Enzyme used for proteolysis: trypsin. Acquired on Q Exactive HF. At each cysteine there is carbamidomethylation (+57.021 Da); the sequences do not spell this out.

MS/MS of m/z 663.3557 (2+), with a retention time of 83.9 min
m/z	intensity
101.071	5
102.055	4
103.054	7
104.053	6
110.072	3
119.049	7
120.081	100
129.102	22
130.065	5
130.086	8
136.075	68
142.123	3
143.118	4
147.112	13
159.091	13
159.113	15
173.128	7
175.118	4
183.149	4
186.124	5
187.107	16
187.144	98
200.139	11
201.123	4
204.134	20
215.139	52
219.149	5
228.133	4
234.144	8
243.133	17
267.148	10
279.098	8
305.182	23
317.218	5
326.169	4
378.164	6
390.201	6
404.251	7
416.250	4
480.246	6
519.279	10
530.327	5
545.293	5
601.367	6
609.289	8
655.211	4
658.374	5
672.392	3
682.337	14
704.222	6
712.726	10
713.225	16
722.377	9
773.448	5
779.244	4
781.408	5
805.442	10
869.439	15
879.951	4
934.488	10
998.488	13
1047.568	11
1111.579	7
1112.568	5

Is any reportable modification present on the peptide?
Yes; oxidation on M8.

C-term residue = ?
K (lysine).

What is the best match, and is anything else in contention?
{"TIIEFIEM[Oxidation]VSK": "99%"}

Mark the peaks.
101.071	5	n/a
102.055	4	immonium E
103.054	7	n/a
104.053	6	immonium M
110.072	3	n/a
119.049	7	n/a
120.081	100	immonium F
129.102	22	y1-18
130.065	5	n/a
130.086	8	y1-17
136.075	68	n/a
142.123	3	n/a
143.118	4	n/a
147.112	13	y1
159.091	13	n/a
159.113	15	internal VS-28
173.128	7	n/a
175.118	4	n/a
183.149	4	n/a
186.124	5	n/a
187.107	16	internal VS
187.144	98	a2
200.139	11	n/a
201.123	4	n/a
204.134	20	n/a
215.139	52	b2
219.149	5	n/a
228.133	4	n/a
234.144	8	y2
243.133	17	internal IE
267.148	10	n/a
279.098	8	n/a
305.182	23	n/a
317.218	5	n/a
326.169	4	n/a
378.164	6	n/a
390.201	6	internal IEF
404.251	7	n/a
416.250	4	y4-64
480.246	6	y4
519.279	10	n/a
530.327	5	n/a
545.293	5	y5-64
601.367	6	n/a
609.289	8	y5
655.211	4	n/a
658.374	5	y6-64
672.392	3	n/a
682.337	14	n/a
704.222	6	n/a
712.726	10	n/a
713.225	16	n/a
722.377	9	y6
773.448	5	n/a
779.244	4	n/a
781.408	5	n/a
805.442	10	y7-64
869.439	15	y7
879.951	4	n/a
934.488	10	y8-64
998.488	13	y8
1047.568	11	y9-64
1111.579	7	n/a
1112.568	5	n/a